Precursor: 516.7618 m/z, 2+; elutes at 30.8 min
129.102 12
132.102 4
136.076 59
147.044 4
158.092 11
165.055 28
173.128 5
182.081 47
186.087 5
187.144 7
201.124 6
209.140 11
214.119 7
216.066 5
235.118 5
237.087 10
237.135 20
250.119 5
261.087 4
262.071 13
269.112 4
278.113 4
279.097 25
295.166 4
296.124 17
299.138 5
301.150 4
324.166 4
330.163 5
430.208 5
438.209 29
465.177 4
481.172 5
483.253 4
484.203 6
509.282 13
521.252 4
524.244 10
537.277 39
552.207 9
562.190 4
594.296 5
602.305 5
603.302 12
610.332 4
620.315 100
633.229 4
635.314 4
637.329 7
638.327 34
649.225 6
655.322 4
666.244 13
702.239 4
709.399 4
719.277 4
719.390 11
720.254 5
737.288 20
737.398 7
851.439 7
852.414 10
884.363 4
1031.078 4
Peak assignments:
182.081: y1 +Y
296.124: y2 +N
237.135: b2 +HV
324.166: b3 +S
438.209: b4 +N
537.277: b5 +V
638.327: b6 +T
737.398: b7 +V
851.439: b8 +N
278.113: y2-H2O
279.097: y2-NH3
620.315: b6-H2O
719.390: b7-H2O
209.140: a2
509.282: a5
610.332: a6
709.399: a7
173.128: int VT-CO
201.124: int VT
214.119: int NV
301.150: int VSN
136.076: imm(Y)
First choice: HVSNVTVNY (very high)
Modified residues: none | Formula: C45H69N13O15 | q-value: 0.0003 | Stretches of unproven order: H1-V2

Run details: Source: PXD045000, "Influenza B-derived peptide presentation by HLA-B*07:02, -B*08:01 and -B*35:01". Sample species: Homo sapiens. Sample conditions: strain: C1R.B*35:01; material: B-lymphoblastoid cells; genotype: transfected with HLA-B*35:01; treatment: uninfected; extract: HLA class I peptides immunopurified with W6/32 antibody; fraction: pool 1. Take into account that no protease digestion was applied to these peptides. Measured on Q Exactive.